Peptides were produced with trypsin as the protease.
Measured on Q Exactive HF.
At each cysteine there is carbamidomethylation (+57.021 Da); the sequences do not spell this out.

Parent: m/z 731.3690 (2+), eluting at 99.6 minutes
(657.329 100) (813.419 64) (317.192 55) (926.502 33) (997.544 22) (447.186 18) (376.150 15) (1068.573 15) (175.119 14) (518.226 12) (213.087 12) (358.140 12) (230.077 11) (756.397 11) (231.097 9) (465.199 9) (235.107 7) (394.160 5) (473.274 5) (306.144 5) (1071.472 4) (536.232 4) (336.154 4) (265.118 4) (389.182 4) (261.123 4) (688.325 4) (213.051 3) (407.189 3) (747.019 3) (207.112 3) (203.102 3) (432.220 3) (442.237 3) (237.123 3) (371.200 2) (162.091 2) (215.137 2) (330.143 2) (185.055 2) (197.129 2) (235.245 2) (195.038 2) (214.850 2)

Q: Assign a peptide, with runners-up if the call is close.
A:
* ETYAALGVPAGN[Deamidated]AAR (0.98)

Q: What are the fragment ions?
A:
175.119,y1
317.192,y3
432.220,y4
657.329,y7
756.397,y8
813.419,y9
926.502,y10
997.544,y11
1068.573,y12
231.097,b2
394.160,b3
465.199,b4
536.232,b5
213.087,b2-H2O
376.150,b3-H2O
447.186,b4-H2O
518.226,b5-H2O
688.325,b7-H2O
203.102,a2
197.129,internal-VP
207.112,internal-YA-CO
235.107,internal-YA
237.123,internal-TY-CO
265.118,internal-TY
306.144,internal-YAA
336.154,internal-TYA
407.189,internal-TYAA

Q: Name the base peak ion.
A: Assignment for m/z 657.329: y7, i.e. the last 7 residues (PAGNAAR), charge 1+.

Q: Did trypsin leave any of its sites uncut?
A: Zero missed sites.

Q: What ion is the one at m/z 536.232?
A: The annotation at m/z 536.232 is b5, which stands for the first 5 residues (ETYAA), charge 1+.